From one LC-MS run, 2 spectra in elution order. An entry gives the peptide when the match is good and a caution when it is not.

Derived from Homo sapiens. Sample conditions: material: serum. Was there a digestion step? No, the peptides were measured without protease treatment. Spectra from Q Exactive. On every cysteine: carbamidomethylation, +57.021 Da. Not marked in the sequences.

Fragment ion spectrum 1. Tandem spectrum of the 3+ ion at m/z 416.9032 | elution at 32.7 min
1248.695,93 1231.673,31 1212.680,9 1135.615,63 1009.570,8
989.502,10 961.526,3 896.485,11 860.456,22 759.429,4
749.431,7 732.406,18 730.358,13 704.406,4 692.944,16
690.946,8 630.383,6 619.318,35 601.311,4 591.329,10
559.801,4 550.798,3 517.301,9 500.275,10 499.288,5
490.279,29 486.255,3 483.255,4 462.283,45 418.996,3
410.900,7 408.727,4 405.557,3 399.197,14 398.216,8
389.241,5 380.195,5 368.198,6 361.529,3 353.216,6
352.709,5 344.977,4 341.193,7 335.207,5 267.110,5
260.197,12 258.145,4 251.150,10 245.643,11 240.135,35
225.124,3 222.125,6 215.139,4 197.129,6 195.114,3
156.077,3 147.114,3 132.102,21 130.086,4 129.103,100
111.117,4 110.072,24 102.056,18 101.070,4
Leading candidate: [Gln->pyro-Glu]-QKLHELQEKL
Confidence: confident
Annotated peaks:
1248.695,93(prec) 1231.673,31(?) 1212.680,9(?) 1135.615,63(?) 1009.570,8(y8)
989.502,10(b8) 961.526,3(?) 896.485,11(y7) 860.456,22(b7) 759.429,4(y6)
749.431,7(?) 732.406,18(b6) 730.358,13(?) 704.406,4(a6) 692.944,16(?)
690.946,8(?) 630.383,6(y5) 619.318,35(b5) 601.311,4(b5-18) 591.329,10(a5)
559.801,4(?) 550.798,3(b9-17^2) 517.301,9(y4) 500.275,10(y4-17) 499.288,5(y4-18)
490.279,29(b4) 486.255,3(b8-18^2) 483.255,4(?) 462.283,45(a4) 418.996,3(?)
410.900,7(prec-18^3) 408.727,4(?) 405.557,3(?) 399.197,14(?) 398.216,8(?)
389.241,5(y3) 380.195,5(internal LHE) 368.198,6(?) 361.529,3(?) 353.216,6(b3)
352.709,5(?) 344.977,4(?) 341.193,7(?) 335.207,5(b3-18) 267.110,5(?)
260.197,12(y2) 258.145,4(?) 251.150,10(?) 245.643,11(b4^2) 240.135,35(b2)
225.124,3(?) 222.125,6(b2-18) 215.139,4(?) 197.129,6(?) 195.114,3(?)
156.077,3(?) 147.114,3(?) 132.102,21(y1) 130.086,4(?) 129.103,100(?)
111.117,4(?) 110.072,24(imm. H) 102.056,18(imm. E) 101.070,4(imm. Q)

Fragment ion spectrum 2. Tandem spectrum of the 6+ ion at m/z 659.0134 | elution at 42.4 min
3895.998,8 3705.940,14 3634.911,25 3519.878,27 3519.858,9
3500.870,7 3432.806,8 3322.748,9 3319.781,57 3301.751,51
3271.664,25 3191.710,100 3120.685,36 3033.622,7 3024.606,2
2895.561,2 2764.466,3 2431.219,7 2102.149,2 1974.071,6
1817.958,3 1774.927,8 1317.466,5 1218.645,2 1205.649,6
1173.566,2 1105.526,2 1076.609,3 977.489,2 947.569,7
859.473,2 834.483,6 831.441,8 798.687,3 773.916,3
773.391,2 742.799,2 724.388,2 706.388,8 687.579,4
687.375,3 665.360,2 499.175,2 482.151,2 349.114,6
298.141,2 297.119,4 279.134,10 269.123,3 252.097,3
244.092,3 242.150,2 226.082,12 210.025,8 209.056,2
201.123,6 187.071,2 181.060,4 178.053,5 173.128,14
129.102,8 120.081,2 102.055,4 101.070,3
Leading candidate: unassigned